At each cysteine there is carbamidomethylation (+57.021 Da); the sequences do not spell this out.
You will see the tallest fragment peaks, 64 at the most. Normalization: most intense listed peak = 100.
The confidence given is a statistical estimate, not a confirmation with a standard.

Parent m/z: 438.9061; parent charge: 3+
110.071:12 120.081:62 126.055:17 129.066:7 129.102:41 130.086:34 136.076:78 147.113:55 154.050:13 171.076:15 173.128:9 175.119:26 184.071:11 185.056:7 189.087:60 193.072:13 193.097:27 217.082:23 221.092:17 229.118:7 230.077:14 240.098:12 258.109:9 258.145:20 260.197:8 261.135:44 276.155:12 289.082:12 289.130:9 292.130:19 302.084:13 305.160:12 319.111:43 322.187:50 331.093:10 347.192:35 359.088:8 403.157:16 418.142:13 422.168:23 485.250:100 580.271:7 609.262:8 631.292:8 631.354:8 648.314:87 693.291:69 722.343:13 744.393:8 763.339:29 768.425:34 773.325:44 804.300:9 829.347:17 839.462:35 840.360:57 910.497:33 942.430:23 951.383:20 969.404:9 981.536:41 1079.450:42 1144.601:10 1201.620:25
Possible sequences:
#1 IGYAAAHEEIIK [99%]
Modifications: none | Formula: C60H95N15O18 | Calculated mass: 1313.6980 Da | Matched intensity: 27% | Bonds covered: 9 of 11 | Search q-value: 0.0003 | Neutral mass: 1313.696 Da | Order not shown by the fragments: H7-E9
Fragment annotation: 147.113 [y1], 260.197 [y2], 768.425 [y6], 839.462 [y7], 910.497 [y8], 981.536 [y9], 1144.601 [y10], 1201.620 [y11], 942.430 [b9], 129.102 [y1-18], 130.086 [y1-17], 292.130 [int. GYA], 110.071 [imm(H)], 136.076 [imm(Y)]

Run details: The peptides result from digestion with trypsin. These spectra were measured on Orbitrap Exploris 480.